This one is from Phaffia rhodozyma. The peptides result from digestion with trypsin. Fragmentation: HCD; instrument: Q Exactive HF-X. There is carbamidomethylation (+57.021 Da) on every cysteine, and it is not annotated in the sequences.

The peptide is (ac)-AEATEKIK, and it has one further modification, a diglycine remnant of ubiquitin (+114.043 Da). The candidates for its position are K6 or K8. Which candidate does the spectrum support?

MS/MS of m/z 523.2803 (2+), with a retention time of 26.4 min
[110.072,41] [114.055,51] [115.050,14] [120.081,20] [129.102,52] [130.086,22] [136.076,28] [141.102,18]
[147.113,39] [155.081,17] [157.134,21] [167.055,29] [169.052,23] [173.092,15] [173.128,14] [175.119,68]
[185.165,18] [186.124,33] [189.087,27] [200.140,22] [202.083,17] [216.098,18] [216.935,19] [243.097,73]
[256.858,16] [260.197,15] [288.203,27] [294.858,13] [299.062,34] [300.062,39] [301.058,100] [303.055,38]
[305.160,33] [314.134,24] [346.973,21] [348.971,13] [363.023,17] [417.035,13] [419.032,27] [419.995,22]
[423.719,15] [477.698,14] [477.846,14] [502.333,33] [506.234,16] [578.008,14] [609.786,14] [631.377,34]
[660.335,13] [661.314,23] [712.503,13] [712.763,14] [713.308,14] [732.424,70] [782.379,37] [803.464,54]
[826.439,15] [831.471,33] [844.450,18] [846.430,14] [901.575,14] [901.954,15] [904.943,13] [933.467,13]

K6 bears the modification, and the peptide is (ac)-AEATEK(gg)IK. K6 fits y1 at 147.113 and y2 at 260.197; the alternative, K8, fails to.

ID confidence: 99%
Ion assignments: 114.055 = b1, 129.102 = y1-18, 130.086 = y1-17, 147.113 = y1, 243.097 = b2, 260.197 = y2, 314.134 = b3, 502.333 = y3, 631.377 = y4, 732.424 = y5, 803.464 = y6